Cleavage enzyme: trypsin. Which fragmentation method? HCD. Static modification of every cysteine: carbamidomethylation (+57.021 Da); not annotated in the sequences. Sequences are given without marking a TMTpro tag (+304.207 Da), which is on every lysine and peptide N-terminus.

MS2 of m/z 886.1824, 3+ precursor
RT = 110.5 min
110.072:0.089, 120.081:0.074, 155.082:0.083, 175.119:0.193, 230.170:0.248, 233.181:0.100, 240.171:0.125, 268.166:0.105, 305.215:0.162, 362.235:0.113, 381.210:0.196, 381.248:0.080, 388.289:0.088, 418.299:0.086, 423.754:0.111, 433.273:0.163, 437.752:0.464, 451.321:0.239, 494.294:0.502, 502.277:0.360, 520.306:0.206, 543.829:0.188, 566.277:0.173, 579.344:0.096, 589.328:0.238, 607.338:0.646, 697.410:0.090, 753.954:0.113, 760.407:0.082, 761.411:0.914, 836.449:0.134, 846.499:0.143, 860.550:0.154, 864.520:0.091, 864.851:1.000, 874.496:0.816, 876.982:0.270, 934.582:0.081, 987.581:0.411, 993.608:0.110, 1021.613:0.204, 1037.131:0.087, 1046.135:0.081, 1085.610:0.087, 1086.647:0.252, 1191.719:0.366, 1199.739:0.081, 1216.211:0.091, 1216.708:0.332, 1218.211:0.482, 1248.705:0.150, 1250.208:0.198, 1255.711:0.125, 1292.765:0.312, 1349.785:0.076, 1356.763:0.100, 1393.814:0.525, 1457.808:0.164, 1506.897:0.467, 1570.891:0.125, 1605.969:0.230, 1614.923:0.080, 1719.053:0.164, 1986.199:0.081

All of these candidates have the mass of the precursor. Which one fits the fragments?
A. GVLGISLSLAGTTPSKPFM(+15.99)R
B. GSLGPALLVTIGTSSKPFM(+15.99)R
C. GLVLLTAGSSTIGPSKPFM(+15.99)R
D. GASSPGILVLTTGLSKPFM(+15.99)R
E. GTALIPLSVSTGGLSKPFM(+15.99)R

Answer: D

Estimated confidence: 99%
Assigned peaks:
imm(F): 120.08
y1: 175.12
internal-PGI: 268.17
tag ion: 305.22
b1: 362.24
internal-PGIL: 381.25
b2: 433.27
y4-CH4SO: 502.28
b3: 520.31
y4: 566.28
a4: 579.34
b4-H2O: 589.33
b4: 607.34
b6: 761.41
a7: 846.50
p-CH4SO^3: 864.85
b7: 874.50
y5-CH4SO: 934.58
b8: 987.58
y6-CH4SO: 1021.61
b16-H2O^2: 1037.13
b16^2: 1046.14
y6: 1085.61
b9: 1086.65
y8-CH4SO: 1191.72
b10: 1199.74
y8: 1255.71
y9-CH4SO: 1292.77
y9: 1356.76
y10-CH4SO: 1393.81
y10: 1457.81
y11-CH4SO: 1506.90
y11: 1570.89
y12-CH4SO: 1605.97
y13-CH4SO: 1719.05
y16-CH4SO: 1986.20